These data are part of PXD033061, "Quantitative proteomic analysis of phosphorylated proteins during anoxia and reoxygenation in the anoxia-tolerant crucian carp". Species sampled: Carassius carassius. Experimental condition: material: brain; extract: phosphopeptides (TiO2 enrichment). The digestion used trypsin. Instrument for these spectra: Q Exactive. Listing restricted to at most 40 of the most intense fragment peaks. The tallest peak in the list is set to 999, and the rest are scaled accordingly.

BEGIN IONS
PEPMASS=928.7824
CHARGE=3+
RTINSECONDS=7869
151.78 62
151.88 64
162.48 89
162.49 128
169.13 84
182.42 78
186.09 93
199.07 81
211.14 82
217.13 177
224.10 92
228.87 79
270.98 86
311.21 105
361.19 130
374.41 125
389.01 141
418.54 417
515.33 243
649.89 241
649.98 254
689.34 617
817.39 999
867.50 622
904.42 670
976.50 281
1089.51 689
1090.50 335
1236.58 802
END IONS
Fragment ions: 689.34 y6 | 904.42 y9 | 1089.51 y11 | 1236.58 y12 | 976.50 b9 | 224.10 b3-H2O | 186.09 internal-GQ | 361.19 internal-NFV
Top hit: SGPFGQVFRPDNFVFGQSGAGNNWAK
Confidence: 60%
Other possibilities: something unlisted (40%)
Neutral mass: 2783.325 Da